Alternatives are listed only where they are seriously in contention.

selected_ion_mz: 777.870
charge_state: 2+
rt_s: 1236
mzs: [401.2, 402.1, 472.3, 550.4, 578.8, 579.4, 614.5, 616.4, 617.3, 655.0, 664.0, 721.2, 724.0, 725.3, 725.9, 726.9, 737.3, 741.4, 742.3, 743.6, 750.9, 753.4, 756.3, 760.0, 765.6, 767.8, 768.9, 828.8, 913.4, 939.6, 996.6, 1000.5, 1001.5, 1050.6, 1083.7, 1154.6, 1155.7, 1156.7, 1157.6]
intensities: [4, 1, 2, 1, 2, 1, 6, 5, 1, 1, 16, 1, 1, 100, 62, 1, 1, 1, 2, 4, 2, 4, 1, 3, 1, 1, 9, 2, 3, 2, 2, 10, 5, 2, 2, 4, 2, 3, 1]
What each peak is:
401.2 → y3 +PER
616.4 → y6 +GSA
753.4 → y7 +H
913.4 → y8 +C(cam)
1000.5 → y9 +S
1156.7 → y11 +GV
664.0 → y13(2+) +VA
939.6 → b9
996.6 → b10 +G
1083.7 → b11 +S
1154.6 → b12 +A
768.9 → parent-18(2+)
402.1 → y3 iso1
617.3 → y6 iso1
1001.5 → y9 iso1
1155.7 → b12 iso1
1157.6 → y11 iso1
Leading candidate: IDVAGVSC(cam)HGSAPER [0.99]
Modified residues: carbamidomethylation on C8 | Formula: C63H103N21O23S | Matched intensity: 27% | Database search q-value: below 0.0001 | Order not shown by the fragments: I1-D2, V3-A4, G5-V6, P13-R15

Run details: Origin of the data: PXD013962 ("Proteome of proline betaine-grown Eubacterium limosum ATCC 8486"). Sample species: Eubacterium limosum. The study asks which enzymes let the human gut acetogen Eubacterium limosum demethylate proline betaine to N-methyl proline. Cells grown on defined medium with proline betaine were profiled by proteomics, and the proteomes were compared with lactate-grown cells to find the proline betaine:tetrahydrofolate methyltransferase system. Protease for the digest: trypsin. The mass spectrometer used for acquisition was Orbitrap Fusion. Fragment masses are of low resolution, good to about 0.5 m/z.